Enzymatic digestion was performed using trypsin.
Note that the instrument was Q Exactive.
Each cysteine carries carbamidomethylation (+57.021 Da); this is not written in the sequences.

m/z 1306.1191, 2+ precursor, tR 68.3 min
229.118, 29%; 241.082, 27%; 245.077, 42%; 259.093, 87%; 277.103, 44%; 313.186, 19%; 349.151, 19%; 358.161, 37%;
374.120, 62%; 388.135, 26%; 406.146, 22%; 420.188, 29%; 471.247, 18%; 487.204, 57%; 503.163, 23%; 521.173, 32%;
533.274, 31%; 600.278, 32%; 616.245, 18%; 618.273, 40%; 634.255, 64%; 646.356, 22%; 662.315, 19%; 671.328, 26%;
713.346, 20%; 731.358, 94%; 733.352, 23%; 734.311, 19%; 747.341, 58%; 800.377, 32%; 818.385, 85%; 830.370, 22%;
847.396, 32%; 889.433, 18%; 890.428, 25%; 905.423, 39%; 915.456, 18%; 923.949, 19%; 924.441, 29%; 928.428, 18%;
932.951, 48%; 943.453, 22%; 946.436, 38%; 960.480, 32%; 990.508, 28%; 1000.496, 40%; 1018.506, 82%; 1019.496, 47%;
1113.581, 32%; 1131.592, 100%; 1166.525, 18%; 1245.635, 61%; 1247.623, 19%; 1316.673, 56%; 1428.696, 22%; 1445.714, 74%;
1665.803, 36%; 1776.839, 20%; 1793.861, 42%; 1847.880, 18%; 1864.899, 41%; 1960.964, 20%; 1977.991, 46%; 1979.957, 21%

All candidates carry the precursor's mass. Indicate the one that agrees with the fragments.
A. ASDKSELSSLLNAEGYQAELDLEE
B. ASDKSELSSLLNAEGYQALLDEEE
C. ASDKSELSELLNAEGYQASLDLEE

(B)
Matching b and y ions: 17 for A, 21 for B and 5 for C.

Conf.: 0.99
Fragment assignments: internal LD (229.118), internal DE (245.077), y_2-H2O (259.093), y_2 (277.103), internal QAL (313.186), internal GYQ (349.151), internal LDE (358.161), internal DEE (374.120), y_3-H2O (388.135), y_3 (406.146), internal GYQA (420.188), internal LLDE (471.247), internal LDEE (487.204), y_4-H2O (503.163), y_4 (521.173), y_5-H2O (616.245), b_6 (618.273), y_5 (634.255), b_7-H2O (713.346), b_7 (731.358), y_6 (747.341), b_8-H2O (800.377), b_8 (818.385), b_9 (905.423), b_18-H2O++ (923.949), b_18-NH3++ (924.441), y_8-H2O (928.428), b_18++ (932.951), y_8 (946.436), a_10 (990.508), b_10-H2O (1000.496), b_10 (1018.506), b_10 iso1 (1019.496), b_11-H2O (1113.581), b_11 (1131.592), y_10 (1166.525), b_12 (1245.635), b_13 (1316.673), b_14-NH3 (1428.696), b_14 (1445.714), b_16 (1665.803), b_17-NH3 (1776.839), b_17 (1793.861), b_18-NH3 (1847.880), b_18 (1864.899), b_19-NH3 (1960.964), b_19 (1977.991)